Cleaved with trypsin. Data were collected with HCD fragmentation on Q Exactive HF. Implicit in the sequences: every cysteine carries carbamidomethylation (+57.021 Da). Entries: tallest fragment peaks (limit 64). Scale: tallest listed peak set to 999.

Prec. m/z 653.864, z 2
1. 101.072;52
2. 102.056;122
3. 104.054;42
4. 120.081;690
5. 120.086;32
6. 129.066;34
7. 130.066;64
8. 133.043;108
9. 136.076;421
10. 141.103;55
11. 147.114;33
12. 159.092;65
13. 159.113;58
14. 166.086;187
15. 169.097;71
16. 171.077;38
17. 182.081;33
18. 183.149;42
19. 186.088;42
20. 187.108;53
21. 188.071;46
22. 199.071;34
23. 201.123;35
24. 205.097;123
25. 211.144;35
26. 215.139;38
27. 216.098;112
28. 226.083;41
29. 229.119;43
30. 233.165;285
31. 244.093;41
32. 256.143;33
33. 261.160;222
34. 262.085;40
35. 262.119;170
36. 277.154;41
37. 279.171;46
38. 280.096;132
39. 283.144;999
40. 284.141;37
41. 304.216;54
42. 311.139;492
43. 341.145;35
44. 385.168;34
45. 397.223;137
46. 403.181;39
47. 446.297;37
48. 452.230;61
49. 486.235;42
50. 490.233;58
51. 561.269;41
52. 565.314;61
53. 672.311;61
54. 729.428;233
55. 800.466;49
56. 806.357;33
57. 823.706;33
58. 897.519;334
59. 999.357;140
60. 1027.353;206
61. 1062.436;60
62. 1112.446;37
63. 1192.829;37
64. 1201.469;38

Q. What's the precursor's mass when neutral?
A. Using (m/z − 1.00728) × 2, the mass is 1305.713 Da.

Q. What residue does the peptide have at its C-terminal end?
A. It is lysine (K).

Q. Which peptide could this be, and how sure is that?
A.
* YFVPAPWLSVK	0.99

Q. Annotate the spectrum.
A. 120.08 imm. F | 136.08 imm. Y | 141.10 int. PA-CO | 147.11 y1 | 159.09 imm. W | 159.11 int. SV-CO | 169.10 int. PA | 187.11 int. SV | 201.12 int. LS | 256.14 int. PW-CO | 283.14 a2 | 284.14 int. PW | 311.14 b2 | 397.22 int. PWL | 446.30 y4 | 452.23 int. PAPW | 565.31 int. PAPWL | 729.43 y6 | 800.47 y7 | 897.52 y8

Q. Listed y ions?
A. y1, y4, y6, y7 and y8.